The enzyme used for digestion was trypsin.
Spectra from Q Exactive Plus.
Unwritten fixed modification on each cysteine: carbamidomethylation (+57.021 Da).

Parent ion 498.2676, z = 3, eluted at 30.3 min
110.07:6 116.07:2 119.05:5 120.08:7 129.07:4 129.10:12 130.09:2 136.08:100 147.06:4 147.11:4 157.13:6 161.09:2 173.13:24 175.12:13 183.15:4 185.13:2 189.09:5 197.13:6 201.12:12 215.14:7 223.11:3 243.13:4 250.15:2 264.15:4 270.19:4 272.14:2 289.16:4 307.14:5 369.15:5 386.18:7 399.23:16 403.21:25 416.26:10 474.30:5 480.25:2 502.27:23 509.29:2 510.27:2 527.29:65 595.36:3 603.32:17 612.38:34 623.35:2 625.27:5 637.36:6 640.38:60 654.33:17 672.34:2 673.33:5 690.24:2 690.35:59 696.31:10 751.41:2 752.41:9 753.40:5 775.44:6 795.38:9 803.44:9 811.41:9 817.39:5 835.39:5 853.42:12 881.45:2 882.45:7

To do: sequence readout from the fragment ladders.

The neutral mass calculated from the precursor m/z 498.2676 and charge 3+ is 1491.781 Da.

y ladder (C-terminus first), start = water + proton (19.018):
y1 175.12: +156.10 = R
y2 289.16: +114.04 = N
y3 403.21: +114.05 = N
y4 502.27: +99.06 = V
y5 603.32: +101.05 = T
y6 690.35: +87.03 = S
y7 853.42: +163.07 = Y
Remaining mass between the last y ion and MH+: 639.37 = a gap that this step does not resolve

For the b series, read from the N-terminus and start from a proton (1.007):
b2 270.19: +269.18 = tentatively L/I + R, order unknown
b3 399.23: +129.04 = E
b4 527.29: +128.06 = Q
b5 640.38: +113.09 = L/I
b6 803.44: +163.06 = Y

These singly charged ions give only part of the sequence: [269.18]EQLYSTVNNR. Leu and Ile weigh the same, so both are written L.

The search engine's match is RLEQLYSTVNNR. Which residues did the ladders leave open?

RL weighs 269.185, for the gap of 269.18.
Peptide mass: 1491.779 Da (calculated).

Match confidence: almost certain
Fragment matches: 136.08 = Imm-Y, 527.29 = b4, 640.38 = b5, 690.35 = y6, 612.38 = a5, 403.21 = y3, 173.13 = internal TV-CO, 502.27 = y4, 603.32 = y5, 399.23 = b3, 175.12 = y1, 201.12 = internal TV, 853.42 = y7, 803.44 = b6, 215.14 = internal LE-CO, 386.18 = y3-NH3, 673.33 = y6-NH3, 189.09 = internal ST, 270.19 = b2, 243.13 = internal LE, 264.15 = b4²⁺, 289.16 = y2, 672.34 = y6-H2O, 509.29 = b4-H2O, 623.35 = b5-NH3, 161.09 = internal ST-CO, 272.14 = y2-NH3, 510.27 = b4-NH3